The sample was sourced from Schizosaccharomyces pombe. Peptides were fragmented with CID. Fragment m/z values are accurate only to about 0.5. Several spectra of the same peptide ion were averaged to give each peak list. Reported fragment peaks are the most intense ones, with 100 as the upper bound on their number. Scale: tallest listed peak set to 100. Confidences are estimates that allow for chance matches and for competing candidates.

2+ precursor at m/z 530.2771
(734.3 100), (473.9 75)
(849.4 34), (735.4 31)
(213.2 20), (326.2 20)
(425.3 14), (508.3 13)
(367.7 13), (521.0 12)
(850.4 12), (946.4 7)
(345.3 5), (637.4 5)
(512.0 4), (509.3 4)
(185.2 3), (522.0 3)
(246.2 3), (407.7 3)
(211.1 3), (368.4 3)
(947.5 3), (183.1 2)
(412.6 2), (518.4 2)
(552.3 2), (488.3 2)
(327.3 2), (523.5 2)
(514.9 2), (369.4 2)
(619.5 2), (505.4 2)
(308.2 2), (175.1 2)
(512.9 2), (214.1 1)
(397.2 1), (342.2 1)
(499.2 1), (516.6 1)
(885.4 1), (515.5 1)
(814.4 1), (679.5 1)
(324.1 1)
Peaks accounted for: a2+ 183.1, b2+ 211.1, y2+ 246.2, b3+ 326.2, y3+ 345.3, y6++ 367.7, y7++ 425.3, y8++ 473.9, y4+ 508.3, y4+ isotope 509.3, prec-H2O++ 521.0, b5+ 552.3, y5+ 637.4, y6+ 734.3, y6+ isotope 735.4, y7+ 849.4, y7+ isotope 850.4, y8+ 946.4, y8+ isotope 947.5
Call: LPDPEYVAR
Confidence in the match: very strong
Modifications: none
Molecular formula: C48H74N12O15
Matched intensity: 83%
Backbone bonds with an ion: 7 of 8
From protein: Phenylalanine--tRNA ligase alpha subunit (frs2, O42870)